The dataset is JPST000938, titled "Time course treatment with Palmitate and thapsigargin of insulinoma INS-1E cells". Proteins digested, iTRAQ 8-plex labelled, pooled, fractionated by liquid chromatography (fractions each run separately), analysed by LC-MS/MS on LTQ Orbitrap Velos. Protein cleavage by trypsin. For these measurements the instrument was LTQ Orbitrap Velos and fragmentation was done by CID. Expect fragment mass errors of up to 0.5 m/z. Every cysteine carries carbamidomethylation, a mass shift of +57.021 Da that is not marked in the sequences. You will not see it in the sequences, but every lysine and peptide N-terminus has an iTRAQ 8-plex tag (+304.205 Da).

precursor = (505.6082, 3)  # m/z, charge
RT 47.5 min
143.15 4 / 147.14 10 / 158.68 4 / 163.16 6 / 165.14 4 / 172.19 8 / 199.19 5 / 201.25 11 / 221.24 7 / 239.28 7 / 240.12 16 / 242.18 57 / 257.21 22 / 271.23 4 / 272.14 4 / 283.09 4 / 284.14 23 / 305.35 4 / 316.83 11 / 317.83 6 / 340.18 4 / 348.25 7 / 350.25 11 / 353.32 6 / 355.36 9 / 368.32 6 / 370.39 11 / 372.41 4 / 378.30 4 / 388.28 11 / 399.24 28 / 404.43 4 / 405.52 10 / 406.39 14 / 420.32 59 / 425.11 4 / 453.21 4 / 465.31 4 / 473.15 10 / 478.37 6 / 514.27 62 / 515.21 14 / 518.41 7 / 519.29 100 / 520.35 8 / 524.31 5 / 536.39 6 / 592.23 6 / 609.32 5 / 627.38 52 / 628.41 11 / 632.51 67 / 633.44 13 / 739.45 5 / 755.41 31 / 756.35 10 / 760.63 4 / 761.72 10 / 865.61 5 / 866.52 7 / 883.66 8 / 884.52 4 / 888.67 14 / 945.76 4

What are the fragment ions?
b2	519.29
b3	632.51
y4	514.27
y5	627.38
y6	755.41
y3	399.24
y2	284.14
y4 isotope	515.21
b5	888.67
b1	406.39
b3 isotope	633.44
y5 isotope	628.41
b3++	316.83
y6 isotope	756.35
y1	147.14
b2 isotope	520.35
y5-H2O	609.32
b4	760.63

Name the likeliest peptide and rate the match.
* TLLQQLDDHQ	0.99

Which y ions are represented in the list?
y1, y2, y3, y4, y5 and y6.

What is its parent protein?
Pre-mRNA processing factor 40 homolog B (Prpf40b, A0ABK0M0G0, Rattus norvegicus), residues 921 to 930; the same sequence is also encoded elsewhere (other genes: 1).